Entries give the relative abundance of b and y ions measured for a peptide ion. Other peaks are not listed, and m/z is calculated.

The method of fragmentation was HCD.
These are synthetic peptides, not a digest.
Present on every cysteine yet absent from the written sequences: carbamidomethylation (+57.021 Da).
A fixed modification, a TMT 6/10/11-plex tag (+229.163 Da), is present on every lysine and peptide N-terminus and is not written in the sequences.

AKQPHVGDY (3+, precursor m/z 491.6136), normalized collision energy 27
182.081; 14 (y1) | 297.108; 6 (y2) | 329.736; 2 (b2²⁺) | 354.130; 4 (y3) | 393.766; 22 (b3²⁺) |
442.292; 3 (b4²⁺) | 453.198; 10 (y4) | 510.821; 100 (b5²⁺) | 560.356; 11 (b6²⁺) | 588.866; 5 (b7²⁺) |
646.380; 10 (b8²⁺) | 687.310; 3 (y6)

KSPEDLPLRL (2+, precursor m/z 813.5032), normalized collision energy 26
288.203; 1 (y2) | 498.340; 14 (y4) | 508.295; 5 (b5²⁺) | 564.837; 3 (b6²⁺) | 587.428; 11 (b1) |
611.424; 100 (y5) | 613.363; 2 (b7²⁺) | 669.905; 3 (b8²⁺) | 674.460; 5 (b2) | 726.451; 7 (y6) |
747.956; 18 (b9²⁺) | 900.555; 8 (b4) | 952.546; 6 (y8) | 1015.582; 78 (b5) | 1039.578; 8 (y9) |
1128.667; 5 (b6) | 1338.803; 1 (b8)

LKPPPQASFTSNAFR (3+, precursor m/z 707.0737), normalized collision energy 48
175.119; 51 (y1) | 322.187; 8 (y2) | 343.254; 79 (b1) | 350.760; 100 (b2²⁺) | 393.224; 13 (y3) |
399.286; 43 (b3²⁺) | 447.812; 4 (b4²⁺) | 507.267; 8 (y4) | 560.368; 25 (b6²⁺) | 594.299; 15 (y5) |
595.887; 11 (b7²⁺) | 639.403; 6 (b8²⁺) | 661.828; 3 (y12²⁺) | 695.347; 13 (y6) | 700.512; 25 (b2) |
842.416; 9 (y7) | 929.448; 15 (y8) | 1000.485; 16 (y9) | 1128.543; 8 (y10) | 1225.596; 14 (y11) |
1322.649; 10 (y12) | 1419.702; 7 (y13)

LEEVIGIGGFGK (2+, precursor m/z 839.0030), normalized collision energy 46
343.254; 33 (b1) | 376.276; 11 (y1) | 433.297; 17 (y2) | 472.297; 54 (b2) | 580.366; 7 (y3) |
601.339; 100 (b3) | 637.387; 7 (y4) | 694.409; 18 (y5) | 700.408; 34 (b4) | 807.493; 4 (y6) |
813.492; 10 (b5) | 864.514; 10 (y7) | 870.513; 14 (b6) | 977.598; 4 (y8) | 983.597; 1 (b7)

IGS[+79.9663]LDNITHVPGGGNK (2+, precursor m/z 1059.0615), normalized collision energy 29
343.254; 5 (b1) | 376.276; 5 (y1) | 400.276; 2 (b2) | 490.319; 1 (y2) | 547.340; 2 (y3) |
604.362; 3 (y4) | 661.383; 2 (y5) | 758.436; 100 (y6) | 795.385; 13 (b5) | 857.504; 14 (y7) |
887.938; 1 (y15²⁺) | 909.428; 2 (b6) | 994.563; 8 (y8) | 1022.512; 6 (b7) | 1095.611; 6 (y9) |
1208.695; 2 (y10) | 1260.619; 2 (b9) | 1322.738; 8 (y11) | 1359.687; 11 (b10) | 1550.849; 1 (y13)

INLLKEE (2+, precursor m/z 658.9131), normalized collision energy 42
343.254; 67 (b1) | 457.297; 100 (b2) | 520.865; 16 (b5²⁺) | 570.381; 78 (b3) | 585.387; 14 (b6²⁺) |
634.361; 56 (y3) | 683.465; 49 (b4) | 747.445; 34 (y4) | 860.529; 14 (y5) | 974.572; 33 (y6)

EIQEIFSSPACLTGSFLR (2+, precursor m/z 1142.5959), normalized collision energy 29
175.119; 22 (y1) | 288.203; 3 (y2) | 359.213; 62 (b1) | 435.271; 3 (y3) | 472.297; 52 (b2) |
522.303; 3 (y4) | 579.325; 11 (y5) | 600.355; 40 (b3) | 680.373; 13 (y6) | 729.398; 87 (b4) |
793.457; 7 (y7) | 842.482; 91 (b5) | 953.487; 11 (y8) | 989.551; 55 (b6) | 1024.524; 4 (y9) |
1076.583; 41 (b7) | 1121.577; 83 (y10) | 1163.615; 43 (b8) | 1208.609; 42 (y11) | 1295.641; 61 (y12) |
1331.704; 9 (b10) | 1442.710; 100 (y13) | 1491.735; 6 (b11) | 1555.794; 40 (y14) | 1604.819; 6 (b12) |
1684.836; 28 (y15) | 1705.867; 4 (b13) | 1762.888; 3 (b14) | 1812.895; 31 (y16) | 1925.979; 19 (y17)

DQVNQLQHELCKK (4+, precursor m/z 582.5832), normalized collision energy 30
345.197; 9 (b1) | 367.270; 4 (y2²⁺) | 376.276; 12 (y1) | 424.921; 45 (y6³⁺) | 447.286; 14 (y3²⁺) |
467.608; 4 (y7³⁺) | 473.256; 24 (b2) | 503.828; 52 (y4²⁺) | 505.302; 8 (y8³⁺) | 547.989; 3 (y9³⁺) |
568.349; 89 (y5²⁺) | 572.324; 30 (b3) | 586.003; 4 (y10³⁺) | 596.817; 11 (b8²⁺) | 636.879; 100 (y6²⁺) |
651.352; 1 (b12³⁺) | 661.339; 13 (b9²⁺) | 661.712; 3 (y12³⁺) | 686.367; 21 (b4) | 700.908; 38 (y7²⁺) |
717.881; 1 (b10²⁺) | 757.450; 13 (y8²⁺) | 814.426; 23 (b5) | 821.479; 2 (y9²⁺) | 878.501; 2 (y10²⁺) |
927.510; 10 (b6) | 1055.568; 9 (b7)

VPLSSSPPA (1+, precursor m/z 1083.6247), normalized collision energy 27
187.108; 2 (y2) | 284.160; 43 (y3) | 329.239; 35 (b1) | 371.193; 3 (y4) | 426.291; 1 (b2) |
539.375; 11 (b3) | 545.257; 1 (y6) | 626.407; 13 (b4) | 713.440; 21 (b5) | 755.393; 47 (y8) |
800.472; 100 (b6) | 897.524; 2 (b7)

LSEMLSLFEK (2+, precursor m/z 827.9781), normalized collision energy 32
343.254; 100 (b1) | 376.276; 65 (y1) | 430.286; 25 (b2) | 505.318; 35 (y2) | 559.329; 57 (b3) |
652.387; 52 (y3) | 690.369; 53 (b4) | 765.471; 26 (y4) | 803.453; 50 (b5) | 852.503; 64 (y5) |
890.485; 39 (b6) | 965.587; 35 (y6) | 1003.570; 29 (b7) | 1096.627; 31 (y7) | 1150.638; 25 (b8) |
1225.670; 14 (y8) | 1279.681; 28 (b9) | 1312.702; 49 (y9)

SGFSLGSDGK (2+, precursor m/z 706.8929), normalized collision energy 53
317.202; 100 (b1) | 374.224; 100 (b2) | 376.276; 14 (y1) | 433.297; 45 (y2) | 521.292; 51 (b3) |
548.324; 3 (y3) | 608.324; 28 (b4) | 635.356; 3 (y4) | 692.378; 6 (y5) | 721.408; 4 (b5) |
778.430; 2 (b6) | 865.462; 1 (b7)

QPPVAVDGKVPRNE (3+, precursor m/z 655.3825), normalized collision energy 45
148.060; 7 (y1) | 262.103; 2 (y2) | 358.229; 100 (b1) | 455.282; 6 (b2) | 514.806; 38 (y7²⁺) |
515.257; 12 (y4) | 572.320; 2 (y8²⁺) | 614.326; 6 (y5) | 651.403; 7 (b4) | 657.372; 9 (y10²⁺) |
675.911; 3 (b9²⁺) | 706.907; 5 (y11²⁺) | 722.440; 9 (b5) | 755.433; 18 (y12²⁺) | 803.959; 13 (y13²⁺) |
936.535; 3 (b7) | 993.557; 3 (b8) | 1028.605; 18 (y7) | 1143.632; 7 (y8) | 1242.700; 2 (y9) |
1313.737; 2 (y10)

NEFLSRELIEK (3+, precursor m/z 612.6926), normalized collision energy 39
344.213; 24 (b1) | 376.276; 72 (y1) | 473.256; 60 (b2) | 488.774; 31 (b6²⁺) | 505.318; 100 (y2) |
508.819; 5 (y6²⁺) | 552.335; 9 (y7²⁺) | 553.296; 18 (b7²⁺) | 608.877; 7 (y8²⁺) | 609.838; 16 (b8²⁺) |
618.402; 63 (y3) | 620.324; 62 (b3) | 666.380; 12 (b9²⁺) | 682.411; 35 (y9²⁺) | 730.901; 27 (b10²⁺) |
733.408; 44 (b4) | 746.932; 15 (y10²⁺) | 820.440; 15 (b5) | 860.529; 22 (y5)

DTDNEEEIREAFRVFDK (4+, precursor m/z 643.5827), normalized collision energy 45
345.197; 53 (b1) | 376.276; 100 (y1) | 446.245; 20 (b2) | 491.303; 34 (y2) | 503.963; 9 (y10³⁺) |
556.327; 11 (y7²⁺) | 561.272; 72 (b3) | 589.991; 2 (y12³⁺) | 620.848; 6 (y8²⁺) | 638.371; 32 (y3) |
666.317; 3 (b9²⁺) | 675.315; 33 (b4) | 709.362; 3 (y15³⁺) | 730.839; 3 (b10²⁺) | 737.440; 12 (y4) |
766.357; 5 (b11²⁺) | 804.357; 23 (b5) | 839.892; 3 (b12²⁺) | 933.400; 12 (b6) | 1062.443; 7 (b7)